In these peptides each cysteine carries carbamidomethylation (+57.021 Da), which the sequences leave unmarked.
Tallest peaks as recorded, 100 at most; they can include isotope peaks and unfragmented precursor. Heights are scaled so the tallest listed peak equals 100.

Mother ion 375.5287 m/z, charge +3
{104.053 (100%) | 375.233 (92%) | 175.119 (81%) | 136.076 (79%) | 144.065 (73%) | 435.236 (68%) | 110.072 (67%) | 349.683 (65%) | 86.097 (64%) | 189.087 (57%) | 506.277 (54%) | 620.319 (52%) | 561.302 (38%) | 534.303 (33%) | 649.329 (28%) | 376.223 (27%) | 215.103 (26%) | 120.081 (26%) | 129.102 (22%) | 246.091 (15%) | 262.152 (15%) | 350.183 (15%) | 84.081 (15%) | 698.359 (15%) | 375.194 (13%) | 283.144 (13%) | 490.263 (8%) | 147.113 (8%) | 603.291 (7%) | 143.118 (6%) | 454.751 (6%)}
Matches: {"DTPLHASIDR": "very likely", "DTPLHASLDR": "long shot"}
Leucine and isoleucine cannot be told apart here.
Modified residues: none
Elemental formula: C47H77N15O17
Monoisotopic mass: 1123.5622 Da
Error: +1.9 ppm
Intensity explained: 39%
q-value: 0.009
Source protein: Mannose-6-phosphate isomerase (PP_4860, Q88DG5)
Order not shown by the fragments: D1-T2, P3-L4, S7-D9
Explained peaks (best match): y1 = 175.119 | y4 = 490.263 | y5 = 561.302 | y6 = 698.359 | y6++ = 349.683 | y8++ = 454.751 | a2 = 189.087 | internal PLHAS = 506.277 | L/I immonium = 86.097 | H immonium = 110.072 | y6++ isotope = 350.183

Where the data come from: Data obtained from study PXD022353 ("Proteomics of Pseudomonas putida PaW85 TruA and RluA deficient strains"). The analysed material came from Pseudomonas putida KT2440. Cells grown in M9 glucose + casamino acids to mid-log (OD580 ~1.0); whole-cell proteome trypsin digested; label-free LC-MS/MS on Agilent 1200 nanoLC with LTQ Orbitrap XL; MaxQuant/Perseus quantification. The protein sample was treated with trypsin for digestion. The instrument used was LTQ Orbitrap XL.